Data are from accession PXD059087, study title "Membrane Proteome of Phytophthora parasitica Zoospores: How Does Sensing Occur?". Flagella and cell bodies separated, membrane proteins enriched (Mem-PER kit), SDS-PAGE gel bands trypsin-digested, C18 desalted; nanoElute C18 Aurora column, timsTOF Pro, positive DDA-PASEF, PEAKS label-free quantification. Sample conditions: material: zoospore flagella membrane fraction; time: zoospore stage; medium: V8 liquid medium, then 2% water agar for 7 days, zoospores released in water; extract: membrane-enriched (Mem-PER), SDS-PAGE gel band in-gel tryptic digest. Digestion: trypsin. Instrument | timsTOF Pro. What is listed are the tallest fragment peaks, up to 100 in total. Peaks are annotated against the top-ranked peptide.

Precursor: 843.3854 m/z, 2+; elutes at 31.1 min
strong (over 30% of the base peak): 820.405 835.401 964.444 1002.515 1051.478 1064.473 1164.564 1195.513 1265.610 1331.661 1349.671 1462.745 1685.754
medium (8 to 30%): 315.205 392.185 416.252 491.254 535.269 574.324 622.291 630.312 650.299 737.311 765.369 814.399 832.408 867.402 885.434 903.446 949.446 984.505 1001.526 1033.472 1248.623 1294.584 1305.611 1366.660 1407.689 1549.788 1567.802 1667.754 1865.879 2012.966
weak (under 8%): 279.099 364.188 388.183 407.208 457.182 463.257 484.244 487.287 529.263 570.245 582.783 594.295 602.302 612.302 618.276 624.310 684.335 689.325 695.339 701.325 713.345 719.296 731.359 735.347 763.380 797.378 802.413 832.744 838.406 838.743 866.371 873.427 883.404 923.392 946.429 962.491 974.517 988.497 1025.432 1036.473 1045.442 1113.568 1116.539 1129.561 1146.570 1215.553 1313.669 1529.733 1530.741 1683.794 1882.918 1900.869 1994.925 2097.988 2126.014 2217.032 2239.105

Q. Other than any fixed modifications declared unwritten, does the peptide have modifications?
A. The answer is no.

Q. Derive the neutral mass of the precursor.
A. Neutral mass: 1684.756 Da; formula: (m/z − 1.00728) × 2.

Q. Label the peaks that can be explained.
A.
407.208	y3
535.269	y4
650.299	y5
763.380	y6
820.405	y7
949.446	y8
1064.473	y9
1195.513	y10
1294.584	y11
1407.689	y12
279.099	b2
392.185	b3
491.254	b4
622.291	b5
737.311	b6
866.371	b7
923.392	b8
1036.473	b9
695.339	y12-H2O^2
364.188	a3
463.257	a4
594.295	a5
1685.754	precursor

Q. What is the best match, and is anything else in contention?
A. YDIVMDEGLDQTMR
Confidence: 0.99

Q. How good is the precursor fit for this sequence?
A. theoretical_mz=843.3791; error=+7.5 ppm.

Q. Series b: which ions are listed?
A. b2, b3, b4, b5, b6, b7, b8 and b9.

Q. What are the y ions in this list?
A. y3, y4, y5, y6, y7, y8, y9, y10, y11 and y12.

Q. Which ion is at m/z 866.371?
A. The peak at m/z 866.371 is the ion b7, which here means the first 7 residues (YDIVMDE), charge 1+.